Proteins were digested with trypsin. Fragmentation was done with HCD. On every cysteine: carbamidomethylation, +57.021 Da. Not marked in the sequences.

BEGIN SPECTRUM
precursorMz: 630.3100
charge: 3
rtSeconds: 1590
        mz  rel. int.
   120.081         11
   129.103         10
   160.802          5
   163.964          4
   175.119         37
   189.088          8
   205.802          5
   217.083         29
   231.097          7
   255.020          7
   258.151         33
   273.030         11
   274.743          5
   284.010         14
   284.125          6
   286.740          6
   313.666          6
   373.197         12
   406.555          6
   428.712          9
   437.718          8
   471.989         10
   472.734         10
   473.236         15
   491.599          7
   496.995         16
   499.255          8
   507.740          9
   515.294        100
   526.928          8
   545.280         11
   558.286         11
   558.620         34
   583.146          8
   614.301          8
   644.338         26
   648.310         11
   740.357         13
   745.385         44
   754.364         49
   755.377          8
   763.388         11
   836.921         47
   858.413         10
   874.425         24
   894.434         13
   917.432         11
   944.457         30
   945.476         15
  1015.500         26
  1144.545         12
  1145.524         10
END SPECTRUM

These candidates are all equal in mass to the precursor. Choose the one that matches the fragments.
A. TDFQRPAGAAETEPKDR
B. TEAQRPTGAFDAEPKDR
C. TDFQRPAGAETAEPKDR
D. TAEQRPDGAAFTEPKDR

A

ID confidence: 99%
Fragment annotation: 175.119 [y1], 515.294 [y4], 258.151 [y4^2], 644.338 [y5], 745.385 [y6], 373.197 [y6^2], 874.425 [y7], 437.718 [y7^2], 945.476 [y8], 473.236 [y8^2], 763.388 [y14^2], 836.921 [y15^2], 558.286 [y15^3], 894.434 [y16^2], 217.083 [b2], 648.310 [b5], 944.457 [b9], 472.734 [b9^2], 1015.500 [b10], 1144.545 [b11], 313.666 [y5-H2O^2], 428.712 [y7-H2O^2], 499.255 [b10-H2O^2], 614.301 [b12-H2O^2], 189.088 [a2], 231.097 [internal-ET], 120.081 [Imm-F]